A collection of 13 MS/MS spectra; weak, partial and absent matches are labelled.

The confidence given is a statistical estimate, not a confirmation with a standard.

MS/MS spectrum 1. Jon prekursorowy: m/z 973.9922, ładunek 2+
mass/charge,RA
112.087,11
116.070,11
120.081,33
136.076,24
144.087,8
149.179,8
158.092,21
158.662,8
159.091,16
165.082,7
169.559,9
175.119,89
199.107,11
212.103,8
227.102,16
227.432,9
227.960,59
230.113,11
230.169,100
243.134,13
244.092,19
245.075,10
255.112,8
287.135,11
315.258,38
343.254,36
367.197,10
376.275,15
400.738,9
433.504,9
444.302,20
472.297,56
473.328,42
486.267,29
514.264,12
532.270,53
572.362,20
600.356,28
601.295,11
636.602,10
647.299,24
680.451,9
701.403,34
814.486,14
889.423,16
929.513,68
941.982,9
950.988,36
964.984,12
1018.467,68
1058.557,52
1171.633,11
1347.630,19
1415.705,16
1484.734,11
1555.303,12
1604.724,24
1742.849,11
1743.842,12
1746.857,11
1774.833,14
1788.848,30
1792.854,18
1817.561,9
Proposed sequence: [TMT6plex]-LEQTLDELEDS[Formyl]LER, probability 85%
Molecular formula: C79[13C]4H136N19[15N]O33
Observed mass: 1945.970 Da
Order not shown by the fragments: S11-E13
Explained peaks:
Imm-R-NH3	112.09
y1-NH3	158.09
y1	175.12
internal-QT-H2O	212.10
internal-QT	230.11
tag ion	230.17
internal-EL	243.13
internal-DE	245.08
y2-NH3	287.14
a1	315.26
b1	343.25
a2	444.30
b2	472.30
y4-H2O	514.26
y4	532.27
a3	572.36
b3	600.36
y5	647.30
b4	701.40
b5	814.49
y7	889.42
b6	929.51
p-H2O++	964.98
y8	1018.47
b7	1058.56
b8	1171.63
y11	1347.63
b10	1415.71
y13	1604.72

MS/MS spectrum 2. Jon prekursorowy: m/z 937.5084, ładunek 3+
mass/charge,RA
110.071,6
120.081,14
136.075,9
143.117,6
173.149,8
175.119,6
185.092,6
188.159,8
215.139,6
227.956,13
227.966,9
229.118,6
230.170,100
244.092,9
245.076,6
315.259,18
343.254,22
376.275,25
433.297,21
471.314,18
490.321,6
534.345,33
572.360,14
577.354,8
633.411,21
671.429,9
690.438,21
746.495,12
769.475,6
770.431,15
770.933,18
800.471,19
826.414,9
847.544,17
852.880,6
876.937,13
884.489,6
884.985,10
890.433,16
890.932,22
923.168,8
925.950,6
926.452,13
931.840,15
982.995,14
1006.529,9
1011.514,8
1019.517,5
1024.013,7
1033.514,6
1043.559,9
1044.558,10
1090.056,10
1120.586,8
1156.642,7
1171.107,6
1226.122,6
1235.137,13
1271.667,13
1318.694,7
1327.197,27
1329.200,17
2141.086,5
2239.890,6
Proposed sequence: [TMT6plex]-IQTVENELDQTQEALTLVTGK[TMT6plex], carrying a sodium ion in place of a proton (+21.982 Da) at an undetermined site, probability 90%
Observed mass: 2809.503 Da
Explained peaks:
tag ion	230.17
a1	315.26
b1	343.25
y1	376.28
y2	433.30
b2	471.31
y3	534.35
b3	572.36
y4	633.41
b4	671.43
y5	746.50
y12++	770.43
y12++ iso1	770.93
b5	800.47
y6	847.54
y14++	884.49
y14++ iso1	884.99
p-NH3+++	931.84
b7	1043.56
b7 iso1	1044.56
b8	1156.64
y20-NH3++	1226.12
b9	1271.67

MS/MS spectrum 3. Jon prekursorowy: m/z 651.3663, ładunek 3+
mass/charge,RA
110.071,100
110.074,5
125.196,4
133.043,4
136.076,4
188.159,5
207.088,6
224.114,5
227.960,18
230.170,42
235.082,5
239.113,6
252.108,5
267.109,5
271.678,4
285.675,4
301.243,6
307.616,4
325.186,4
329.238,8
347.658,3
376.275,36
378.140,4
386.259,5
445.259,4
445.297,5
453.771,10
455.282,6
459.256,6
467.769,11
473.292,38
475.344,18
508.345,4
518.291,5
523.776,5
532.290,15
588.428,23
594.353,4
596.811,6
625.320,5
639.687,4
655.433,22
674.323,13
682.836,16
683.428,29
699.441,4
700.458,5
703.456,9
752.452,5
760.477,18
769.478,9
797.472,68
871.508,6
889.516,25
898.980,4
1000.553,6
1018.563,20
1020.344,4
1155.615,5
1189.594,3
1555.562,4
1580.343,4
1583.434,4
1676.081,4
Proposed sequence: [TMT6plex]-VGSPINHEEGDLVK[TMT6plex], probability 99%
Molecular formula: C80[13C]8H144N20[15N]2O27
Observed mass: 1951.077 Da
Specificity: one end was not made by the enzyme
Order not shown by the fragments: P4-I5
Explained peaks:
Imm-H	110.07
internal-NH-CO	224.11
tag ion	230.17
internal-HE-CO	239.11
internal-NH	252.11
internal-HE	267.11
a1	301.24
internal-PIN	325.19
b1	329.24
y1	376.28
b2	386.26
y6++	445.26
a3	445.30
b3-H2O	455.28
b7-NH3++	459.26
b7++	467.77
b3	473.29
y2	475.34
b8-NH3++	523.78
b8++	532.29
y3	588.43
b9++	596.81
b10++	625.32
a5	655.43
b11-NH3++	674.32
b11++	682.84
b5	683.43
y4	703.46
y5	760.48
a6	769.48
b6	797.47
y6-H2O	871.51
y6	889.52
y7-H2O	1000.55
y7	1018.56
y8	1155.62

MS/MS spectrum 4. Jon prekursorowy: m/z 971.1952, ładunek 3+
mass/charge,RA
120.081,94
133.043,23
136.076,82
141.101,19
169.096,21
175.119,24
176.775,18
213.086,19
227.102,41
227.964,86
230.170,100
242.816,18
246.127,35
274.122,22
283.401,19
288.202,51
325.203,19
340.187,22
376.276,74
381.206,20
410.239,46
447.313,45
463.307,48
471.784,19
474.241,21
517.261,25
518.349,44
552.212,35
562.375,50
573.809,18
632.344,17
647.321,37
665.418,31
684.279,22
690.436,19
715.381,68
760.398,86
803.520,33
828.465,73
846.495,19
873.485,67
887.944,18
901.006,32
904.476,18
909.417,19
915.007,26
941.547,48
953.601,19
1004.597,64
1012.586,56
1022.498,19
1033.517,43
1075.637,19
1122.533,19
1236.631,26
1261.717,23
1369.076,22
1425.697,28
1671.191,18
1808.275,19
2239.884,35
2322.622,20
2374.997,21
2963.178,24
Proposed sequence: [TMT6plex]-SESNLIC[Carbamidomethyl]LYDLLNAAPELFAAK[TMT6plex] with an M+1 precursor, probability 85%
Molecular formula: C126[13C]8H214N28[15N]2O39S
Observed mass: 2910.564 Da (M+1 peak)
Order not shown by the fragments: S1-N4, L8-A14, P16-L18
Explained peaks:
Imm-F	120.08
Imm-C(cam)	133.04
Imm-Y	136.08
tag ion	230.17
internal-PEL	340.19
y1	376.28
y2	447.31
y3	518.35
internal-C[Carbamidomethyl]LYD	552.21
b4	647.32
y4	665.42
b5	760.40
b6	873.49
y7	1004.60
b7	1033.52
y8	1075.64

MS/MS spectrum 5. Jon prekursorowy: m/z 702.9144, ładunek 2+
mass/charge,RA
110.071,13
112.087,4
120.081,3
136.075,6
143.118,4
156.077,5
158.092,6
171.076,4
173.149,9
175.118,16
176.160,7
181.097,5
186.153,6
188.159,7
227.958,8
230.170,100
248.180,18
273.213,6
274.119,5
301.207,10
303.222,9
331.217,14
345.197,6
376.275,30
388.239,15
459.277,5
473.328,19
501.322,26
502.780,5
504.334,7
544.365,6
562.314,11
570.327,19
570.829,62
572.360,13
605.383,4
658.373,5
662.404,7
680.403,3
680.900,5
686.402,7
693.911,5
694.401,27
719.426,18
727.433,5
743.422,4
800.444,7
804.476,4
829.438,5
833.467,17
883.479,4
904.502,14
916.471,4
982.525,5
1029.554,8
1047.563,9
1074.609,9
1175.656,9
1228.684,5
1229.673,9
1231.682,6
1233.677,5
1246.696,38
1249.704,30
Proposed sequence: [TMT6plex]-TGLANGGTQK[TMT6plex], probability 99%
Molecular formula: C54[13C]8H107N15[15N]2O19
Observed mass: 1403.814 Da
Specificity: one end was not made by the enzyme
Order not shown by the fragments: none
Explained peaks:
tag ion	230.17
a1	303.22
b1	331.22
y1	376.28
b2	388.24
a3	473.33
b3	501.32
y2	504.33
a4	544.37
b4	572.36
y3	605.38
y4	662.40
b5	686.40
p-H2O++	693.91
p-NH3++	694.40
y5	719.43
b6	743.42
b7	800.44
y6	833.47
b8-H2O	883.48
y7	904.50
b9	1029.55
y9	1074.61

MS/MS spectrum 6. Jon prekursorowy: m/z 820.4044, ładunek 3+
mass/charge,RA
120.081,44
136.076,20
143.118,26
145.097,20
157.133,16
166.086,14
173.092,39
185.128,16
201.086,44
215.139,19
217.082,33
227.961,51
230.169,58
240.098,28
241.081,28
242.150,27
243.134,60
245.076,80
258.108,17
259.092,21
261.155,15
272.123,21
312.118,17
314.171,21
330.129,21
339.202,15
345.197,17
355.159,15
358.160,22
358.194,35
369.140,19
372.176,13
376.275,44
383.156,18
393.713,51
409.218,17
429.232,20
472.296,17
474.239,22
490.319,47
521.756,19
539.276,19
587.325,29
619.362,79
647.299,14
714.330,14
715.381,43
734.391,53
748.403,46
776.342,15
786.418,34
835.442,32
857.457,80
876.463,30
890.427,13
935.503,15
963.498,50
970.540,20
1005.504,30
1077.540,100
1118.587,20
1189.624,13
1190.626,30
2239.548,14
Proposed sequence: DELQAALEEAEAALEQEENK[TMT6plex], probability 99%
Molecular formula: C100[13C]4H168N25[15N]O42
Observed mass: 2458.191 Da
Order not shown by the fragments: D1-E2, Q4-A12
Explained peaks:
a2	217.08
tag ion	230.17
b2	245.08
internal-AEA	272.12
internal-EEA-H2O	312.12
internal-ALE	314.17
internal-EEA	330.13
b3	358.16
internal-LEE	372.18
y1	376.28
y2	490.32
y3	619.36
y4	748.40
y5	876.46
y6	1005.50
y7	1118.59
y8	1189.62

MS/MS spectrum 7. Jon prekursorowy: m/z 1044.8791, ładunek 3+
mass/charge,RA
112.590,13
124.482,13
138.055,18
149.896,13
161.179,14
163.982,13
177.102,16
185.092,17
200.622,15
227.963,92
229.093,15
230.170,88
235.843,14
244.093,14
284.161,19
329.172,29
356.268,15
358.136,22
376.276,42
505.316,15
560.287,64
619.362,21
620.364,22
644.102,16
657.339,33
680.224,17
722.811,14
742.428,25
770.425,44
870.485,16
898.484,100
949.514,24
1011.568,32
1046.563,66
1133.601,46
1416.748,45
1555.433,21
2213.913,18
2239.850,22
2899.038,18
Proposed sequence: [TMT6plex]-SNEPIQLSFNNELPSVSPSSGVNEK[TMT6plex] with an M+1 precursor, probability 80%; alternatively [TMT6plex]-SNEPIQLSFN[Deamidated]NELPSVSPSSGVNEK[TMT6plex], probability 10%; alternatively [TMT6plex]-SNEPIQLSFNN[Deamidated]ELPSVSPSSGVNEK[TMT6plex], probability 5%
The 1 Da shift has two readings: isotope or deamidation.
Observed mass: 3131.615 Da (M+1 peak)
Explained peaks under the best match:
internal-PS	185.09
internal-NN	229.09
tag ion	230.17
internal-NE	244.09
internal-PSV	284.16
internal-NNE	358.14
y1	376.28
y2	505.32
b3	560.29
y3	619.36
y3 iso1	620.36
b4	657.34
a5	742.43
b5	770.43
a6	870.49
b6	898.48
y7	949.51
b7	1011.57
y8	1046.56
y9	1133.60
y12	1416.75

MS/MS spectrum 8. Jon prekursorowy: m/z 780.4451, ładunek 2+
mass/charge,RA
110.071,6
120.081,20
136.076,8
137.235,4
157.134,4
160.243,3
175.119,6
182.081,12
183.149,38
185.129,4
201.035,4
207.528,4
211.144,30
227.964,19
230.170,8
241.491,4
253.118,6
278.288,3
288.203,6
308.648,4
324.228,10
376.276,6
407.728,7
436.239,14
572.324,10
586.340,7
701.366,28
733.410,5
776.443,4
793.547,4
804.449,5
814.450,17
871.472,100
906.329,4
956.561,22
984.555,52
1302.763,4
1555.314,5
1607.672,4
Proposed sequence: [TMT6plex]-GPSTELGLPILAY, probability 99%
Molecular formula: C70[13C]4H119N14[15N]O21
Observed mass: 1558.876 Da
Specificity: one end was not made by the enzyme
Order not shown by the fragments: G1-T4, P9-L11
Explained peaks:
Imm-Y	136.08
internal-LA-CO	157.13
y1	182.08
internal-LP-CO	183.15
internal-LA	185.13
internal-LP	211.14
tag ion	230.17
y2	253.12
internal-LPI	324.23
b4	572.32
b5	701.37
b6	814.45
b7	871.47
a8	956.56
b8	984.56

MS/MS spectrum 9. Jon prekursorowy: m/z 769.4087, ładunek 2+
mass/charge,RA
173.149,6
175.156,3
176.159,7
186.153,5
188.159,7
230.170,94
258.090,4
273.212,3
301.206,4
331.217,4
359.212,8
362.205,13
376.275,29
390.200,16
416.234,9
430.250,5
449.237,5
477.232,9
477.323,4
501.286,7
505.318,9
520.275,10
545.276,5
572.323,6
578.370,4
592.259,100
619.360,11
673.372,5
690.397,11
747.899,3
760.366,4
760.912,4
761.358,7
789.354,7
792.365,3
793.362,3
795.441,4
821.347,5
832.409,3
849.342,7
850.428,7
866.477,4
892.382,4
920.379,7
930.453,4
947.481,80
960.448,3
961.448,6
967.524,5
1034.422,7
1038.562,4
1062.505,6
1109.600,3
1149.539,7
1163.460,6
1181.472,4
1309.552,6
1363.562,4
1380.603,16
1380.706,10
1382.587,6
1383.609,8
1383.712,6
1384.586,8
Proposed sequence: [TMT6plex]-ADESQAETTK[TMT6plex], probability 85%
Molecular formula: C58[13C]8H110N14[15N]2O25
Observed mass: 1536.803 Da
Specificity: one end was not made by the enzyme
Order not shown by the fragments: S4-Q5, A6-E7
Explained peaks:
tag ion	230.17
a1	273.21
b1	301.21
y1	376.28
b2	416.23
y2	477.32
b3	545.28
y3	578.37
b5	760.37
b7	960.45

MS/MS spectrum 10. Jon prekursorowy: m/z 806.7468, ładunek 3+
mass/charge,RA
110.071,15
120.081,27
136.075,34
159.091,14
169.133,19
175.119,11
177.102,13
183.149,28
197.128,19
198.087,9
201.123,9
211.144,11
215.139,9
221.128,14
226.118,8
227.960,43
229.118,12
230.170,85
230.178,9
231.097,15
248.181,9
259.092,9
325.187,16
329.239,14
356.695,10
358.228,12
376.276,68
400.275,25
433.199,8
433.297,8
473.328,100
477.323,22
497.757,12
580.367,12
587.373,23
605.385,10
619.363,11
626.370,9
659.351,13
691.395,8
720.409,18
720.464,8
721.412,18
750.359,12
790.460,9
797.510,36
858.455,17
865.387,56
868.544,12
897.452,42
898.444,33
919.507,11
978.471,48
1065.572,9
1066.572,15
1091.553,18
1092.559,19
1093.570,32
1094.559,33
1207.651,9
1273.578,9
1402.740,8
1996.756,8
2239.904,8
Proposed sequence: [TMT6plex]-QYNDDLLVEETFDQTK[TMT6plex] with an M+2 precursor, probability 99%
Molecular formula: C101[13C]8H168N22[15N]2O37
Observed mass: 2417.219 Da (M+2 peak)
Order not shown by the fragments: Y2-D4, V8-F12
Explained peaks:
Imm-F	120.08
Imm-Y	136.08
tag ion	230.17
b1	358.23
y1	376.28
y2	477.32
y3-H2O	587.37
y3	605.39
y4	720.41
y4 iso1	721.41
b4	750.36
b5	865.39
b6	978.47
b7	1091.55
b7 iso1	1092.56
b7 iso2	1093.57

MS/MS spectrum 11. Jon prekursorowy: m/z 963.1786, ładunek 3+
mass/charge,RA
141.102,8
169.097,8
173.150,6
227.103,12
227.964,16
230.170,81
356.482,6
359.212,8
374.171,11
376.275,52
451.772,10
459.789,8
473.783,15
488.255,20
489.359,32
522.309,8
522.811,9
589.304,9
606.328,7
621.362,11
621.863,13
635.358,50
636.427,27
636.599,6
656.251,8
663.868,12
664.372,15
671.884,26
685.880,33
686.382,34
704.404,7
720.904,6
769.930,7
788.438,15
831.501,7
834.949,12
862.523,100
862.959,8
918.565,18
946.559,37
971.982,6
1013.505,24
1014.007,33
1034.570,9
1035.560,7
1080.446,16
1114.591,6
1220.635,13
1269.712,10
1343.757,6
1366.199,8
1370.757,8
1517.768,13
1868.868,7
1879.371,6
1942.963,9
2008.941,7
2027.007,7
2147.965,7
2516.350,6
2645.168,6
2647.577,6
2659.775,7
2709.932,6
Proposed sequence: [TMT6plex]-EETK[TMT6plex]PPQ[Deamidated]TPAEGEGDPEFIK[TMT6plex], probability 95%
Molecular formula: C120[13C]12H206N25[15N]3O43
Observed mass: 2886.514 Da
Order not shown by the fragments: P6-Q7, P9-A10, G14-D15, P16-E17
Explained peaks:
internal-PA-CO	141.10
internal-PA	169.10
internal-PQ[Deamidated]	227.10
tag ion	230.17
b1	359.21
internal-PEF	374.17
y1	376.28
b4++	473.78
b2	488.26
y2	489.36
b5++	522.31
b5++ iso1	522.81
b3	589.30
b7++	635.36
y3	636.43
b8++	685.88
b8++ iso1	686.38
b10++	769.93
y5	862.52
b12++	862.96
a4	918.57
b4	946.56
b15++	1013.51
b15++ iso1	1014.01
y7	1034.57
y9	1220.64
b7	1269.71
b8	1370.76
y12	1517.77

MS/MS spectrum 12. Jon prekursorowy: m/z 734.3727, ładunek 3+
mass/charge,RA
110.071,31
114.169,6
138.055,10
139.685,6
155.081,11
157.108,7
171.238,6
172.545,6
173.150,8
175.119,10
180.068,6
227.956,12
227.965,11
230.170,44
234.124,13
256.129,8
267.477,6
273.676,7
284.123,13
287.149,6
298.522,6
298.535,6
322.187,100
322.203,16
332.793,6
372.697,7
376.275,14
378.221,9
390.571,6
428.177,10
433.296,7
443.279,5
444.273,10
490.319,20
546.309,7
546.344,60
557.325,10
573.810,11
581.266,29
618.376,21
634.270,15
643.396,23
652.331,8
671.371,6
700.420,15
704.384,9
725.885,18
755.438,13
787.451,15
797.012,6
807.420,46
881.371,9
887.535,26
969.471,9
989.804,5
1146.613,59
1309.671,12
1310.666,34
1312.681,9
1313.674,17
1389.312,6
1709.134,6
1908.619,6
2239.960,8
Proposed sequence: [TMT6plex]-NVNNNGSGC[Carbamidomethyl]DLAHQNK[TMT6plex] with an M+1 precursor, probability 85%
Molecular formula: C83[13C]8H148N28[15N]2O31S
Observed mass: 2200.096 Da (M+1 peak)
Order not shown by the fragments: N1-V2, N5-A12
Explained peaks:
Imm-H	110.07
tag ion	230.17
y1	376.28
y4++	378.22
b2	443.28
y2	490.32
b3	557.33
y3	618.38
b4	671.37
y4	755.44
b8-NH3	969.47

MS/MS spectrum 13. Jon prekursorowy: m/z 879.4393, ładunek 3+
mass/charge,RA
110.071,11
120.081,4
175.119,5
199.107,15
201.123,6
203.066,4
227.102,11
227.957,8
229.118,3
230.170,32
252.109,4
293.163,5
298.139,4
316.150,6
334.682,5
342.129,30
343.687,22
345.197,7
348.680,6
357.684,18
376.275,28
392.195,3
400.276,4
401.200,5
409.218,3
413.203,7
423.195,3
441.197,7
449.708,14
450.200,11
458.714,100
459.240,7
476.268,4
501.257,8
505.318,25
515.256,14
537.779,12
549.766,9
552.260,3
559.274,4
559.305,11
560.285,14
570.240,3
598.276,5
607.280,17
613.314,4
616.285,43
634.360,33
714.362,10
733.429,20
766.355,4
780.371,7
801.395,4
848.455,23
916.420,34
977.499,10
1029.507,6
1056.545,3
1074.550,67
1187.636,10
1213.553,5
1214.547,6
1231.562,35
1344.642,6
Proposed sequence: no peptide assigned
Observed mass: 2635.296 Da

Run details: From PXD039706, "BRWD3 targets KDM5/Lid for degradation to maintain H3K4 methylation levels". The biological source of the sample is Drosophila melanogaster. Sample details: material: embryos; time: 18-24 h after egg laying; extract: anti-HA immunoprecipitation; mixed conditions: BRWD3-HA IP and Oregon-R control IP, 3 replicates each. Digestion enzyme: trypsin. Data were collected with HCD fragmentation on Orbitrap Fusion.